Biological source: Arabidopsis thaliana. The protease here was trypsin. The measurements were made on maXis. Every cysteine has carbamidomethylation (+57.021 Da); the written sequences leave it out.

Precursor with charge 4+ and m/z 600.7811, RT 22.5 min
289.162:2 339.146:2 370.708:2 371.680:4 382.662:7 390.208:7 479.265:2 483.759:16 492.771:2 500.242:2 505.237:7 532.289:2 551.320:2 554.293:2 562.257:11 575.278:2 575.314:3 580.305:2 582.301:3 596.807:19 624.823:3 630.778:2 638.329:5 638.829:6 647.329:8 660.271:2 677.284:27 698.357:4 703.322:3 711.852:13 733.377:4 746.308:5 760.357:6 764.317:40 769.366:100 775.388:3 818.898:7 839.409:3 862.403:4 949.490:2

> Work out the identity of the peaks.
y2 +NR = 289.162 | y3 +T = 390.208 | y4 +D = 505.237 | y5 +G = 562.257 | y6 +N(deam) = 677.284 | y6++ = 339.146 | y7 +S = 764.317 | y7++ = 382.662 | b6++ = 370.708 | b8++ +PE = 483.759 | b9++ +P = 532.289 | b10++ +E = 596.807 | b11++ +T = 647.329 | b12++ +E = 711.852 | b13++ +D = 769.366 | b14++ +V = 818.898 | b15+++ +S = 575.278 | y7-H2O = 746.308 | b8-NH3 = 949.490 | b11-H2O++ = 638.329 | b13-H2O++ = 760.357 | b11-H2O++ iso1 = 638.829

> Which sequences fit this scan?
REQLGRPEPETEDVSN(deam)GDTNR [confident, 99%]